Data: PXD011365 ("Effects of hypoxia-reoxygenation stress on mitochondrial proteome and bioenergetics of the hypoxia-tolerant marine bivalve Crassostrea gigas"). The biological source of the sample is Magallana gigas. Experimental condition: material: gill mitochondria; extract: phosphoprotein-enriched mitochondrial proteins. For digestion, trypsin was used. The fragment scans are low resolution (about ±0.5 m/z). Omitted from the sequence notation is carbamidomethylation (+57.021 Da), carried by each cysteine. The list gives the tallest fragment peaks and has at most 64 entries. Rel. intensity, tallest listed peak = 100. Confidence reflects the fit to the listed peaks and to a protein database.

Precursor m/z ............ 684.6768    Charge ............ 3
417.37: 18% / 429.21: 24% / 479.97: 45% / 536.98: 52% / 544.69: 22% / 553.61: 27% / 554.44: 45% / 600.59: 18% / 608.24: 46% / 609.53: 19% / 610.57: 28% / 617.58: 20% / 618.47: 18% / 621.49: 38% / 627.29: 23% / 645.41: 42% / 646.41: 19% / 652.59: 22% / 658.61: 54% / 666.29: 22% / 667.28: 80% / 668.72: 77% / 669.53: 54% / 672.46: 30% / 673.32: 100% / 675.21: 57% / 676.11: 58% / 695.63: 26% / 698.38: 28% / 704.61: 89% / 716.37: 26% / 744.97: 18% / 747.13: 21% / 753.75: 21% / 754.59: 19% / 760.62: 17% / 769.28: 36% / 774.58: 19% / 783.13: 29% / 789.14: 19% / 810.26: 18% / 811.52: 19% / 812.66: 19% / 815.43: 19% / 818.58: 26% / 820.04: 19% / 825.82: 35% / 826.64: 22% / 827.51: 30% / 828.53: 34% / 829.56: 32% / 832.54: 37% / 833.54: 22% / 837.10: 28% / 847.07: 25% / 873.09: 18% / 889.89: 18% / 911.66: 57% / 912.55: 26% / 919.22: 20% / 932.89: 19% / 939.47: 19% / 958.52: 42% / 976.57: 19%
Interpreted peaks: b4 417.37, y9²⁺ 479.97, y10²⁺ 536.98, b6-H2O 627.29, b6 645.41, b6 13C 646.41, y12²⁺ 668.72, b7-H2O 698.38, y13²⁺ 704.61, b7 716.37, y7 774.58, y15²⁺ 818.58, b16²⁺ 832.54, y9 958.52
Best candidate: SESIEVATYNPSSGLQLEK 0.90
Modifications: none
Molecular formula: C88H142N22O34
Precursor error: +1.3 ppm
Explained intensity: 27%
Bonds covered: 7 of 18
Protein match: Metabotropic glutamate receptor 2 (CGI_10007225, K1QQK5)
Position in protein: 397-415
Taxon: Magallana gigas